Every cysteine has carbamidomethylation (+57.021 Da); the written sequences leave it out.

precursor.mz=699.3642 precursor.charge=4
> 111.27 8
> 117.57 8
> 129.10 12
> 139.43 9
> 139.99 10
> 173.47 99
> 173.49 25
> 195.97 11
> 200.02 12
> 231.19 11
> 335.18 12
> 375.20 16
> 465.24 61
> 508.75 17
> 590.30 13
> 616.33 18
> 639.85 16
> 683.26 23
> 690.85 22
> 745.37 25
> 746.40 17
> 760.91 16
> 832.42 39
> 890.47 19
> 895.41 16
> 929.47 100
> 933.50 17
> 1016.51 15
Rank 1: KIPEHIQKPDYAVTGTSPSEQLEAR (confidence 90%)
PTMs: none | Chemical formula: C122H196N34O41 | Calculated monoisotopic mass: 2793.4297 Da | Error: -0.7 ppm | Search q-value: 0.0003 | Source protein: Methionine aminopeptidase (fma1, B6JZJ3) | Position in protein: 97-121 | Measured neutral mass: 2793.428 Da
Peak labels:
- y3, 375.20
- y5, 616.33
- y6, 745.37
- y7, 832.42
- y8, 929.47
- y8^2, 465.24
- y9, 1016.51
- y9^2, 508.75
- b17^2, 933.50

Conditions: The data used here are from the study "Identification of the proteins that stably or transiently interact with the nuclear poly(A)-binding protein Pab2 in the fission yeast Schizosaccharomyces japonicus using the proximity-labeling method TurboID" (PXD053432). The sample was taken from Schizosaccharomyces japonicus. Recorded for this sample: material: vegetative cells; genotype: Pab2-TurboID fusion; treatment: bait: Pab2-TurboID proximity labeling; extract: streptavidin enrichment of biotinylated proteins. Digestion protease: trypsin. Spectra were recorded on Orbitrap Fusion using HCD fragmentation.